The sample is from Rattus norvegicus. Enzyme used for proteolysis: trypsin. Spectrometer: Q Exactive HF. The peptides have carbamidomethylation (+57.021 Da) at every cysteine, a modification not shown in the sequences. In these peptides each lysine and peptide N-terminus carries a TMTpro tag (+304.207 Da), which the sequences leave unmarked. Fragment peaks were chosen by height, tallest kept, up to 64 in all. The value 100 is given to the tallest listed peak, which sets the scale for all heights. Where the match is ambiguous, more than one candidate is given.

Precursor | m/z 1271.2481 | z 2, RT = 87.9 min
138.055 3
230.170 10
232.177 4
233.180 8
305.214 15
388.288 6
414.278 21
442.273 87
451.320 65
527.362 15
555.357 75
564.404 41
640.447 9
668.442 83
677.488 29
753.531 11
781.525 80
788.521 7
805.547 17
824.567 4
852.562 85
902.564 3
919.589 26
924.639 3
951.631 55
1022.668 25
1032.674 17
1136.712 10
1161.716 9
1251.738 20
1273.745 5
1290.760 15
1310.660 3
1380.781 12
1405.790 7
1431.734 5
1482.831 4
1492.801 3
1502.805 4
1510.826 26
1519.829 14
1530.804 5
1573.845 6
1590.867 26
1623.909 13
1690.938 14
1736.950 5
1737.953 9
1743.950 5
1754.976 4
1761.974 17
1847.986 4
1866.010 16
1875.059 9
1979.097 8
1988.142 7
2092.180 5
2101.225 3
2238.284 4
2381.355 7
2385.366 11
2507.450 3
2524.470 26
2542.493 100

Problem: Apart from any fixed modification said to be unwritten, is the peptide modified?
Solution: The answer is no.

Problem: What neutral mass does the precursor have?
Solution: Computed: 2540.482 Da. Method: (m/z − 1.00728) × 2.

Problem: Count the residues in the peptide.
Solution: Peptide length = 17 residues.

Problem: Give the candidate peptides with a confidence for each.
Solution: HILLAVANDEELNQLLK - 99%

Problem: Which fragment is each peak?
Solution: 305.214 is tag ion; 414.278 is a1; 442.273 is b1; 451.320 is y1; 527.362 is a2; 555.357 is b2; 564.404 is y2; 640.447 is a3; 668.442 is b3; 677.488 is y3; 753.531 is a4; 781.525 is b4; 788.521 is y4-NH3; 805.547 is y4; 824.567 is a5; 852.562 is b5; 902.564 is y5-NH3; 919.589 is y5; 951.631 is b6; 1022.668 is b7; 1032.674 is y6; 1136.712 is b8; 1161.716 is y7; 1251.738 is b9; 1290.760 is y8; 1380.781 is b10; 1405.790 is y9; 1492.801 is b11-NH3; 1502.805 is y10-NH3; 1519.829 is y10; 1573.845 is y11-NH3; 1590.867 is y11; 1736.950 is b13; 1737.953 is b13 M+1; 1743.950 is y13-NH3; 1847.986 is b14-NH3

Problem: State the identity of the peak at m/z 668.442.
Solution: What appears at m/z 668.442 is b3, namely the first 3 residues (HIL), charge 1+.